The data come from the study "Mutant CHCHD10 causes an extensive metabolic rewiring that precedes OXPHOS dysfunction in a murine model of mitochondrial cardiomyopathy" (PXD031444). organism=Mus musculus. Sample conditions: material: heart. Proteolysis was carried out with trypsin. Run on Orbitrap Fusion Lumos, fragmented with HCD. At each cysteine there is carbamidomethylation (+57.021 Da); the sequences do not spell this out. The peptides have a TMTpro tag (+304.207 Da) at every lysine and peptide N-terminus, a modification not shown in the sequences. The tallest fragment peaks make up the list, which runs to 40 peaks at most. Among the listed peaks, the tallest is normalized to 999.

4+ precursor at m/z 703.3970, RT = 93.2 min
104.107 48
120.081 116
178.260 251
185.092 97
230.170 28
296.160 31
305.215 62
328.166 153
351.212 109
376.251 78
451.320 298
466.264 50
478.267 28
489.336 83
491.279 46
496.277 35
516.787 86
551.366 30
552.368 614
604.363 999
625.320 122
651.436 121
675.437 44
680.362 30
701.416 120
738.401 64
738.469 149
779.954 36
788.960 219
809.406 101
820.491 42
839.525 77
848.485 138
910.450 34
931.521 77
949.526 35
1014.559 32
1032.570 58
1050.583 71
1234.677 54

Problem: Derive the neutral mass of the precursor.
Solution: 2809.559 Da, where the mass equals 4 times (m/z − 1.00728).

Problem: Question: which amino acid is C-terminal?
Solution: The residue is lysine (K).

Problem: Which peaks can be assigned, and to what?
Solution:
immonium F 120.081
int. PS 185.092
int. PPT 296.160
intact tag 305.215
b1 376.251
y1 451.320
b2 489.336
int. PPTSL 496.277
y2 552.368
b3 604.363
int. PPTSLE 625.320
y3 651.436
b4 701.416
y4 738.469
y12-H2O++ 779.954
y12++ 788.960
a5 820.491
y5 839.525
b5 848.485
y15++ 931.521
b6 949.526
b7-H2O 1032.570
b7 1050.583

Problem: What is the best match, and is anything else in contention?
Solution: {"ALDPFTTPSPPTSLEITSVTK": "99%"}

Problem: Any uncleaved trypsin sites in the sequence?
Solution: Zero missed sites.